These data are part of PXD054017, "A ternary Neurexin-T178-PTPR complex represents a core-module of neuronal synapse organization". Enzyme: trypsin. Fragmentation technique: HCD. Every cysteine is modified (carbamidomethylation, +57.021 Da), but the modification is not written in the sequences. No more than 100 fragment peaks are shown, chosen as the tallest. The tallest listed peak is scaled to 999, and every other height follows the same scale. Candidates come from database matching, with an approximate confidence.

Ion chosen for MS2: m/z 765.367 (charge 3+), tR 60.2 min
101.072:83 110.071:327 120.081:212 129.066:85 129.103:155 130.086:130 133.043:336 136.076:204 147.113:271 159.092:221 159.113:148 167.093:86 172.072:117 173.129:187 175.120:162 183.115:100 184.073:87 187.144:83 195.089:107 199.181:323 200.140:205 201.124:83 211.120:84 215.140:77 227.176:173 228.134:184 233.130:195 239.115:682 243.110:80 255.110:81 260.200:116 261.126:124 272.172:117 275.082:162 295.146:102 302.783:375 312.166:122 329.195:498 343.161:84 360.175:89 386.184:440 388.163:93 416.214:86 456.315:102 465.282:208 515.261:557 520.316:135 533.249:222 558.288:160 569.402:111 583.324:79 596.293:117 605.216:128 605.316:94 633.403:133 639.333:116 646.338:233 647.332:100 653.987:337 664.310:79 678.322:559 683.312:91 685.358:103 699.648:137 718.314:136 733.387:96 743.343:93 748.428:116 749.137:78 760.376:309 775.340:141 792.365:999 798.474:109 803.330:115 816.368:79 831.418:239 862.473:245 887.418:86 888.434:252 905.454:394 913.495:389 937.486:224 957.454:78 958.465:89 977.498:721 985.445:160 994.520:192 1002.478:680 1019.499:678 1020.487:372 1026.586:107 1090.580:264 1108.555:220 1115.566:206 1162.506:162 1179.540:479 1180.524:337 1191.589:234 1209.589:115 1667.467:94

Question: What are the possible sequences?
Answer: THFFLNAGNLCNLNYGEGPR
ID confidence: almost certain

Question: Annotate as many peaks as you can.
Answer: int(AG-CO) (101.072); immonium H (110.071); immonium F (120.081); int(AG) (129.066); immonium C(cam) (133.043); immonium Y (136.076); int(GN) (172.072); y1 (175.120); int(LN-CO) (200.140); a2 (211.120); int(LN) (228.134); b2 (239.115); int(NAG) (243.110); y2 (272.172); int(CN) (275.082); int(FF) (295.146); y3-NH3 (312.166); y3 (329.195); b3 (386.184); b7(2+) (416.214); y5 (515.261); b4 (533.249); b10(2+) (558.288); b5 (646.338); y6 (678.322); b6 (760.376); y7-NH3 (775.340); y7 (792.365); y15-NH3(2+) (816.368); b7 (831.418); b8 (888.434); y8 (905.454); b9-NH3 (985.445); b9 (1002.478); y9 (1019.499); b10 (1115.566); y10-NH3 (1162.506); y10 (1179.540)

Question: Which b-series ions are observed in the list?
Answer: b2, b3, b4, b5, b6, b7, b8, b9 and b10.

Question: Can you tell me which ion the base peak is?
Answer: m/z 792.365 is identified as y7, representing the last 7 residues (NYGEGPR), charge 1+.

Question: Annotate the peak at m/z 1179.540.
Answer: The ion observed at m/z 1179.540 is y10. It represents the last 10 residues (CNLNYGEGPR), charge 1+.

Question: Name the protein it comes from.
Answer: Sorting and assembly machinery component 50 homolog (Samm50, Q6AXV4, Rattus norvegicus), residues 393 to 412.